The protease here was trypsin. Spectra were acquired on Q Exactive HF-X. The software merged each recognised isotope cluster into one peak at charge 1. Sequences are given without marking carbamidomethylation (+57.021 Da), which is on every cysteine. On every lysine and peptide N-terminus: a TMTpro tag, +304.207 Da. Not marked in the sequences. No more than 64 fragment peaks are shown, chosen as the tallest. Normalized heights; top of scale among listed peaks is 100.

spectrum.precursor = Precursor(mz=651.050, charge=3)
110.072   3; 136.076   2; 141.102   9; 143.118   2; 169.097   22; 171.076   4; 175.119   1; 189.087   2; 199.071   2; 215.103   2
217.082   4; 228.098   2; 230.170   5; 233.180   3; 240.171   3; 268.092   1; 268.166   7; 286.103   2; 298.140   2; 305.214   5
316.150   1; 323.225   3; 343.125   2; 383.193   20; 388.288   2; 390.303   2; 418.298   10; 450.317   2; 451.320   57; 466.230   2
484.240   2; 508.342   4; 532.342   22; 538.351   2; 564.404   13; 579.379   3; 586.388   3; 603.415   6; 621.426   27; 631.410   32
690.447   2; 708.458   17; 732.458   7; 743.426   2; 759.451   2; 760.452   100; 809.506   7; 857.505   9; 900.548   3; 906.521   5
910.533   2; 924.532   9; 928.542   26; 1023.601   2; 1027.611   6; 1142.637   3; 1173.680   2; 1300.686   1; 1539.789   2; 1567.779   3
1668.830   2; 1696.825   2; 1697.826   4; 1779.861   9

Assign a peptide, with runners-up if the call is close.
LNVEPAVDTSGIK (0.99)

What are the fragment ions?
- 451.320: y1
- 564.404: y2
- 621.426: y3
- 708.458: y4
- 809.506: y5
- 924.532: y6
- 1023.601: y7
- 418.298: b1
- 532.342: b2
- 631.410: b3
- 760.452: b4
- 857.505: b5
- 928.542: b6
- 1027.611: b7
- 1142.637: b8
- 690.447: y4-18
- 906.521: y6-18
- 1173.680: y9-18
- 743.426: b4-17
- 910.533: b6-18
- 390.303: a1
- 603.415: a3
- 732.458: a4
- 900.548: a6
- 141.102: int PA-28
- 169.097: int PA
- 171.076: int TS-18
- 189.087: int TS
- 199.071: int DT-18
- 215.103: int VD
- 217.082: int DT
- 268.166: int PAV
- 298.140: int EPA
- 316.150: int VDT
- 383.193: int PAVD
- 484.240: int PAVDT
- 305.214: cleaved tag

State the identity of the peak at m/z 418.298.
At m/z 418.298 the ion is b1, which denotes the first residue (L), charge 1+.

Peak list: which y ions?
y1, y2, y3, y4, y5, y6 and y7.